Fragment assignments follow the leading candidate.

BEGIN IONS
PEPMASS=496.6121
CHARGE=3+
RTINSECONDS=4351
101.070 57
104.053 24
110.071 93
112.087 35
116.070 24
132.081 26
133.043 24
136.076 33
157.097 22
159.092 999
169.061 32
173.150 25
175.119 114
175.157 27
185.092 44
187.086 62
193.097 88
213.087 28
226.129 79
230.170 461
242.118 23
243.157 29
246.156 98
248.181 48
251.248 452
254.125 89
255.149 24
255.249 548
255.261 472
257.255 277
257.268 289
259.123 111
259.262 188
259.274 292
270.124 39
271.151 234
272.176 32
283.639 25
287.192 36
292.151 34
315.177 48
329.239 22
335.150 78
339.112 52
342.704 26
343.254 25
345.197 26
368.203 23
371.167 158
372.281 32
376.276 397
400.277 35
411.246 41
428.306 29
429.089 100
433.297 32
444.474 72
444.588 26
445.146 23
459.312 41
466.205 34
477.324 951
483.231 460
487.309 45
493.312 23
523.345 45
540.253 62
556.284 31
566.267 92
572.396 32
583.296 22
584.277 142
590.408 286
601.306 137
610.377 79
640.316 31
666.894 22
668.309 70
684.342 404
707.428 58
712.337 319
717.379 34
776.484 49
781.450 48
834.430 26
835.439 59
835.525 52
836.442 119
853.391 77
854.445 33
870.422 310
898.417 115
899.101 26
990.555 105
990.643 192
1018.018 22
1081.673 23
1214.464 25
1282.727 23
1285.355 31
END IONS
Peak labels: 376.276 -> y(1) +K(tmt); 477.324 -> y(2) +T; 590.408 -> y(3) +I; 776.484 -> y(4) +W; 271.151 -> b(2) +RN; 368.203 -> b(3) +P; 483.231 -> b(4) +D; 242.118 -> b(4) 2+; 584.277 -> b(5) +T; 712.337 -> b(6) +Q; 898.417 -> b(7) +W; 459.312 -> y(2)-H2O; 572.396 -> y(3)-H2O; 287.192 -> y(3)-NH3 2+; 254.125 -> b(2)-NH3; 466.205 -> b(4)-NH3; 566.267 -> b(5)-H2O; 283.639 -> b(5)-H2O 2+; 243.157 -> a(2); 556.284 -> a(5); 684.342 -> a(6); 870.422 -> a(7); 101.070 -> immonium Q; 112.087 -> immonium R-NH3; 159.092 -> immonium W; 230.170 -> tag ion
Possible sequences:
#1 RNPDTQWITK(tmt) (99%)
Mods: a TMT 6/10/11-plex tag on K10
Elemental formula: C63[13C]4H107N18[15N]O19
Calculated monoisotopic mass: 1486.8095 Da
Protein's organism: Cyprinodon variegatus
Residues whose order the peaks leave open: R1-N2

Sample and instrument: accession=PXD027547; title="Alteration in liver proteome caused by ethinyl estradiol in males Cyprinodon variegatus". The origin of the sample is Cyprinodon variegatus. Experimental condition: run type: fraction series; material: liver; sex: male; TMT mix: 5 ethinyl estradiol 100 ng/L pools and 5 solvent control (DMSO) pools; time: 7 days exposure. Proteolytic enzyme: trypsin. Note that the instrument was LTQ Orbitrap Elite.